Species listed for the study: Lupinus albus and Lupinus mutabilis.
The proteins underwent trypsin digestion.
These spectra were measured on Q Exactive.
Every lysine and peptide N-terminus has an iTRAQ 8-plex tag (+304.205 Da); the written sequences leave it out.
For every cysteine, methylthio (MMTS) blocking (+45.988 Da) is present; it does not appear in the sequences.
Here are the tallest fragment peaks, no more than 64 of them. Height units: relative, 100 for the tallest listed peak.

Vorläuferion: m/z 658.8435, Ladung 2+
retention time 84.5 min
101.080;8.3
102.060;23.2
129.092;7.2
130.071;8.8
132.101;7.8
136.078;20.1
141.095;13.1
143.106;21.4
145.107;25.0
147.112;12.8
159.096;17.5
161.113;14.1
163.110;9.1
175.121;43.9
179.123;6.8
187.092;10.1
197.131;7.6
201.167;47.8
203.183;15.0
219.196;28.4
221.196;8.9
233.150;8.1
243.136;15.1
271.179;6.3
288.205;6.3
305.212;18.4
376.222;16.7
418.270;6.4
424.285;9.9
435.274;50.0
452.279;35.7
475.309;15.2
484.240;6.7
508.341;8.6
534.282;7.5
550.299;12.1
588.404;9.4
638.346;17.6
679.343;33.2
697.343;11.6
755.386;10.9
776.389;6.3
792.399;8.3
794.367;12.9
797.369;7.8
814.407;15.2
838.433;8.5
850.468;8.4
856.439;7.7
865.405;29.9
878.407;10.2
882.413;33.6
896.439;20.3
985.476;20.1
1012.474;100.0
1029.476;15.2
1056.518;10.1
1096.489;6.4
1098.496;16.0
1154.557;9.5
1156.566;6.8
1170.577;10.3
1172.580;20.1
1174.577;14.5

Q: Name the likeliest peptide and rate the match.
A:
* FADEN[+0.9840]FIR (confidence 99%)

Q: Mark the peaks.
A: y1 +R 175.121, y2 +I 288.205, y3 +F 435.274, y4 +N[+0.9840] 550.299, y5 +E 679.343, y6 +D 794.367, y7 +A 865.405, b1 +F 452.279, b3 +AD 638.346, b5 +EN[+0.9840] 882.413, b6 +F 1029.476, y2-NH3 271.179, b6-NH3 1012.474, a1 424.285, cleaved tag 305.212

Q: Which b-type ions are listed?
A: b1, b3, b5 and b6.

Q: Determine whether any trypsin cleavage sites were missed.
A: No missed cleavages.

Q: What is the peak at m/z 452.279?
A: m/z 452.279 is identified as b1, representing the first residue (F), charge 1+.